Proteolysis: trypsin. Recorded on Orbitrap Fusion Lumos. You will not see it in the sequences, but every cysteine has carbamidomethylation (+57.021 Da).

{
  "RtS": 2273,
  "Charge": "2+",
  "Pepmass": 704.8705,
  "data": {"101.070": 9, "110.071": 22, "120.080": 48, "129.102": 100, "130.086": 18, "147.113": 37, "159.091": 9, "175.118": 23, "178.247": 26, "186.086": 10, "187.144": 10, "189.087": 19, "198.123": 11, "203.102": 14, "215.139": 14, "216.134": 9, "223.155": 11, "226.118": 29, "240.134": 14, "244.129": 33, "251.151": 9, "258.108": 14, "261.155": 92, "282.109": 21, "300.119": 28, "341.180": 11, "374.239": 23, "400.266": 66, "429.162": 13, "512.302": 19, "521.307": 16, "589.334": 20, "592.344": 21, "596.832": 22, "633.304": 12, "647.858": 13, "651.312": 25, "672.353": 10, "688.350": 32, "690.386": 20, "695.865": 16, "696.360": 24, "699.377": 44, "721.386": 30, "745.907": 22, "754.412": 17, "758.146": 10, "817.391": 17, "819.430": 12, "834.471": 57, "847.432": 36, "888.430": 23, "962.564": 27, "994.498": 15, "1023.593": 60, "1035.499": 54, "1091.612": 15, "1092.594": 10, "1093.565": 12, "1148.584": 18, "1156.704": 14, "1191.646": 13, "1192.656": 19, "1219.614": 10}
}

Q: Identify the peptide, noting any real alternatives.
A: {"DTTEKLEAFINK": "99%"}

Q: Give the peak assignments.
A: 147.113 -> y1, 261.155 -> y2, 374.239 -> y3, 521.307 -> y4, 592.344 -> y5, 721.386 -> y6, 834.471 -> y7, 962.564 -> y8, 1091.612 -> y9, 1192.656 -> y10, 596.832 -> y10^2+, 688.350 -> b6, 817.391 -> b7, 888.430 -> b8, 1035.499 -> b9, 1148.584 -> b10, 129.102 -> y1-H2O, 130.086 -> y1-NH3, 244.129 -> y2-NH3, 300.119 -> b3-H2O, 429.162 -> b4-H2O, 189.087 -> a2, 695.865 -> precursor-H2O^2+, 696.360 -> precursor-NH3^2+, 203.102 -> internal TT, 120.080 -> Imm-F

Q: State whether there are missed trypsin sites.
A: The number of missed sites is 1: after K5.

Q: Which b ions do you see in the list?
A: b6, b7, b8, b9 and b10.

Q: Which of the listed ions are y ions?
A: y1, y2, y3, y4, y5, y6, y7, y8, y9 and y10.